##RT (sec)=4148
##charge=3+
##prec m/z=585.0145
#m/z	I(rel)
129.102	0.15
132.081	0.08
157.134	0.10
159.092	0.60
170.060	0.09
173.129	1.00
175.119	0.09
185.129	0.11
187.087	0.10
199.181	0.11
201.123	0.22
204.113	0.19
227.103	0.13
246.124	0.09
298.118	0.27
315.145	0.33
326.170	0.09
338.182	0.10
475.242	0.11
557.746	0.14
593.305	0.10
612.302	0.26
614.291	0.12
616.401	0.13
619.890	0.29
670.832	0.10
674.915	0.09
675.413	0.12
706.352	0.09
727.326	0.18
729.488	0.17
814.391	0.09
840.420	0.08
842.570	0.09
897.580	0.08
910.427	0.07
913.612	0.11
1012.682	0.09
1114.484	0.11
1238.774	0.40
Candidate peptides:
- TVWQPEVAILLDLKK: high
Mods: none
Intensity explained: 62%
Backbone bonds with an ion: 7 of 14
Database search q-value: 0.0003
Protein: Methionine--tRNA ligase, cytoplasmic (PSYICH_LOCUS14712, A0A9P0D586)
Residues: 857-871
Organism: Psylliodes chrysocephalus
Observed mass: 1752.022 Da
Peak labels: 129.102 y1-H2O, 157.134 int AI-CO, 159.092 immonium W, 173.129 a2, 185.129 int AI, 201.123 b2, 227.103 int PE, 315.145 int WQ, 326.170 int PEV, 616.401 y5, 619.890 y11++, 674.915 y12-H2O++, 675.413 y12-NH3++, 729.488 y6, 840.420 b7, 842.570 y7, 913.612 y8, 1012.682 y9, 1238.774 y11

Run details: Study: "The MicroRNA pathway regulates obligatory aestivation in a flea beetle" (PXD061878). The sample comes from Psylliodes chrysocephalus. Proteolysis was carried out with trypsin. The mass spectrometer used was Q Exactive, with HCD as the fragmentation method.